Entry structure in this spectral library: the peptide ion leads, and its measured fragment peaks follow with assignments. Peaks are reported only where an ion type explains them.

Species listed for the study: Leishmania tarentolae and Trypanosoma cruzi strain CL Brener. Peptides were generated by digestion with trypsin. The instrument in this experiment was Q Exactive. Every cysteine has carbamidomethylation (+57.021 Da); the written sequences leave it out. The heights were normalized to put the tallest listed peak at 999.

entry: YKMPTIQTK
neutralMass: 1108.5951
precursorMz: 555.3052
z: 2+
moz: [84.08, 86.10, 104.05, 129.10, 130.09, 136.08, 147.11, 181.10, 199.11, 248.16, 275.14, 292.17, 330.15, 344.21, 358.21, 359.20, 376.22, 405.20, 423.21, 440.25, 473.77, 489.30, 541.30, 590.35, 669.39, 687.41, 800.44, 818.45, 946.54]
intensity: [106, 54, 39, 999, 15, 128, 15, 17, 18, 49, 61, 338, 14, 19, 45, 37, 68, 49, 250, 53, 60, 46, 16, 42, 40, 672, 36, 478, 17]
annotation: ["imm(K-NH3)", "imm(L/I)", "imm(M)", "y1-H2O", "y1-NH3", "imm(Y)", "y1", "internal PT-H2O", "internal PT", "y2", "b2-NH3", "b2", "internal MPT", "y6^2+", "y3-H2O", "y3-NH3", "y3", "b3-H2O", "b3", "internal PTIQ", "y8^2+", "y4", "internal PTIQT", "y5", "y6-H2O", "y6", "y7-H2O", "y7", "y8"]
Conf.: high, 99%